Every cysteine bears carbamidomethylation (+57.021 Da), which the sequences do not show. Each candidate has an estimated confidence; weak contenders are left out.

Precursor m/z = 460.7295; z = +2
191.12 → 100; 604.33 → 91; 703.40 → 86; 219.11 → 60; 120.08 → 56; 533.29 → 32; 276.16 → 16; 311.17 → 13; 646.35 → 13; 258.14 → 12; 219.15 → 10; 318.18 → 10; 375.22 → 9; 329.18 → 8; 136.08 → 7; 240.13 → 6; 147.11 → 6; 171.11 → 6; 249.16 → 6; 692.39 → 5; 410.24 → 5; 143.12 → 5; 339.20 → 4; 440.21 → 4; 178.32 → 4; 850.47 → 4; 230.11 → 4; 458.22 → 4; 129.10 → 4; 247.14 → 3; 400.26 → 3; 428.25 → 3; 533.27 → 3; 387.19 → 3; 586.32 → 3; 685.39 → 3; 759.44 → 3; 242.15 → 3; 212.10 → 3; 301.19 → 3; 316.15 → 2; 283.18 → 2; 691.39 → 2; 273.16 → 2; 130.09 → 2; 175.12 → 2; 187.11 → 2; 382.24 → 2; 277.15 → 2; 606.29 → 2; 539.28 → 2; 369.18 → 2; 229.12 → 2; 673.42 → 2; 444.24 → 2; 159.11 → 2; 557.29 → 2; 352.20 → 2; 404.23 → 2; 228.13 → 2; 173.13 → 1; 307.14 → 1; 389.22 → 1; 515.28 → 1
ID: NSLDALCK - 90%
Calculated mass: 919.4433 Da | Error: +1.2 ppm | Matched intensity: 2% | Precursor neutral mass: 919.444 Da | Stretches of unproven order: N1-L3, D4-L6
Peaks accounted for: [(129.10, "y1-H2O"), (130.09, "y1-NH3"), (147.11, "y1"), (307.14, "y2"), (606.29, "y5")]
Probably mixed in: AFVAASVEK (2+, m/z 461.26): b2 219.11, y2 276.16, b3 318.18, y3 375.22, b4 389.22, y5 533.29, y6 604.33, b7 646.35, y7 703.40, y8 850.47

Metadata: Sample details: organism: Homo sapiens; method: Orbitrap Fusion Lumos, trypsin digest, EThcD. Proteolysis was carried out with trypsin. Fragmentation method: HCD.